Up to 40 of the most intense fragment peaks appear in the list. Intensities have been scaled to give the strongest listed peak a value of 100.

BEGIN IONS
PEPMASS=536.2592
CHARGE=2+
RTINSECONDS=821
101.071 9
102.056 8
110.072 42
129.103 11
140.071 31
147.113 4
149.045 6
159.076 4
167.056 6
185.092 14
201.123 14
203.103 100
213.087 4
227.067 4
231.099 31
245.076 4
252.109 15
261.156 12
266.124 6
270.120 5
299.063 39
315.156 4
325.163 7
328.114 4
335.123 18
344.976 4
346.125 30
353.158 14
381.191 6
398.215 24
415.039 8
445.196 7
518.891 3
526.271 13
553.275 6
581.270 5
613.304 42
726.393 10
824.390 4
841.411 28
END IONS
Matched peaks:
- y1, 147.113
- y2, 261.156
- y3, 398.215
- y5, 526.271
- y6, 613.304
- y7, 726.393
- y8, 841.411
- b2, 231.099
- b3, 346.125
- y1-H2O, 129.103
- y3-NH3, 381.191
- y8-NH3, 824.390
- b2-H2O, 213.087
- b3-H2O, 328.114
- a2, 203.103
- int. LS, 201.123
- int. ED-H2O, 227.067
- int. ED, 245.076
- int. HN, 252.109
- int. GAH, 266.124
- int. SGAH, 353.158
- int. EDLS, 445.196
- Imm-E, 102.056
- Imm-H, 110.072
Call: TEDLSGAHNK
ID confidence: almost certain, 99%
Could also be: none found
Mods: none | Theoretical neutral mass: 1070.4993 Da | Mass error: +4.3 ppm | Explained intensity: 72% | Bonds covered: 7 of 9 | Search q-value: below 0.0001 | Observed mass: 1070.504 Da

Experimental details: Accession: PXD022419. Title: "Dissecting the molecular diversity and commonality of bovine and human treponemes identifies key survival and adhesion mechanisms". Digestion enzyme: trypsin. The instrument in this experiment was Q Exactive.